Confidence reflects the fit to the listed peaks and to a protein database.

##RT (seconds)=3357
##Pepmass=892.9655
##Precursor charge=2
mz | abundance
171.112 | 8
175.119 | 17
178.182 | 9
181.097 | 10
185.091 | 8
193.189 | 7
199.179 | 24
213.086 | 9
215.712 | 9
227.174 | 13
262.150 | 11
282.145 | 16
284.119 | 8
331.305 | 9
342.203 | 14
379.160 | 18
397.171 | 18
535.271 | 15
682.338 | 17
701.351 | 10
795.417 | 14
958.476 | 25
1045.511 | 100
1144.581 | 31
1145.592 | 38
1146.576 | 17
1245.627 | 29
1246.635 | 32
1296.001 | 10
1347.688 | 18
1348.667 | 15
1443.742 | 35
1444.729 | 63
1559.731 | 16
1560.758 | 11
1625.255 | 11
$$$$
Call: LLDPTTVSYIFC[+57.0215]ISR
Est. probability: 99%
PTMs: carbamidomethylation on C12 | Chemical formula: C81H129N19O24S | Intensity explained: 60% | Bond coverage: 11 of 14 | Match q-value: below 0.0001 | Source protein: Proteasome subunit alpha type-1 (SCL1, P21243) | Organism: Saccharomyces cerevisiae | Observed mass: 1783.916 Da
Peaks accounted for:
m/z 175.12: y1
m/z 262.15: y2
m/z 535.27: y4
m/z 682.34: y5
m/z 795.42: y6
m/z 958.48: y7
m/z 1045.51: y8
m/z 1144.58: y9
m/z 1245.63: y10
m/z 1443.74: y12
m/z 227.17: b2
m/z 342.20: b3
m/z 199.18: a2
m/z 185.09: DP-CO internal
m/z 213.09: DP internal
m/z 1145.59: y9 iso1
m/z 1246.64: y10 iso1

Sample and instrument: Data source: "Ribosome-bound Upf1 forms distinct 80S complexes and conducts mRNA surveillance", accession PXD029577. Sample from Saccharomyces cerevisiae. Protease: trypsin.